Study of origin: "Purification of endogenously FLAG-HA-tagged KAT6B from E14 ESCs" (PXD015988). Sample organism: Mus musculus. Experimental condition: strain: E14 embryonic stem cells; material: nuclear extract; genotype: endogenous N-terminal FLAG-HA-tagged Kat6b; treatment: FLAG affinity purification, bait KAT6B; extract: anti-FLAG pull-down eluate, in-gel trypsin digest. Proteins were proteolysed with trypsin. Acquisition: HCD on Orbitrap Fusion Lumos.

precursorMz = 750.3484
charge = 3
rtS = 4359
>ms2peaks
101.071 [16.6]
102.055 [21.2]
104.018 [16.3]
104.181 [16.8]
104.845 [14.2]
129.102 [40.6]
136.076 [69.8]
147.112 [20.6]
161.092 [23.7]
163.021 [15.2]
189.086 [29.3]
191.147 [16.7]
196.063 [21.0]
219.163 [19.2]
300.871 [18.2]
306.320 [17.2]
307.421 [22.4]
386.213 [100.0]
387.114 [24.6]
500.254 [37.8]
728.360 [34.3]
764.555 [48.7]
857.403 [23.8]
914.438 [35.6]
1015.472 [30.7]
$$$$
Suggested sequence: TSLSMKDVDQETGEDLNPNR
Probability correct: 0.90
Bonds covered: 7 of 19 | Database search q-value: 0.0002 | From protein: ATP-dependent RNA helicase DHX8 (Dhx8, A2A4P0) | Measured neutral mass: 2248.023 Da | Residues the ladder does not order: T1-S2, L3-E11, D15-L16, P18-R20
Assignments:
- 101.071: immonium Q
- 102.055: immonium E
- 161.092: a2
- 189.086: b2
- 386.213: y3
- 500.254: y4
- 728.360: y6
- 857.403: y7
- 914.438: y8
- 1015.472: y9